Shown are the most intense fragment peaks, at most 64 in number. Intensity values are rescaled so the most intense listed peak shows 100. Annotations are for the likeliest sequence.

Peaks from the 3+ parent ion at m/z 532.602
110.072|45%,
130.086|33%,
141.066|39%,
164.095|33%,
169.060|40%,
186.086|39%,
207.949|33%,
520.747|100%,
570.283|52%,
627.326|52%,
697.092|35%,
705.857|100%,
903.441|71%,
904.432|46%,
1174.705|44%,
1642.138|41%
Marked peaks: 903.44 y9; 520.75 y10²⁺; 570.28 y11²⁺; 705.86 y14²⁺; 186.09 b2; 130.09 y1-NH3; 169.06 b2-NH3; 110.07 imm(H)
Putative peptide: ANSAIVHGGYAEAHAK (90%)
Modifications: none
Formula: C69H106N22O22
Theoretical neutral mass: 1594.7852 Da
Backbone bonds with an ion: 4 of 15
Source protein: FAD/NAD(P)-binding oxidoreductase (CPZ25_014625, A0A4P9CA88)
Species: Eubacterium maltosivorans
Precursor neutral mass: 1594.784 Da

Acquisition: Species sampled: Eubacterium maltosivorans. Cleavage enzyme: trypsin. Note that the data were acquired on Orbitrap Exploris 480 with HCD fragmentation.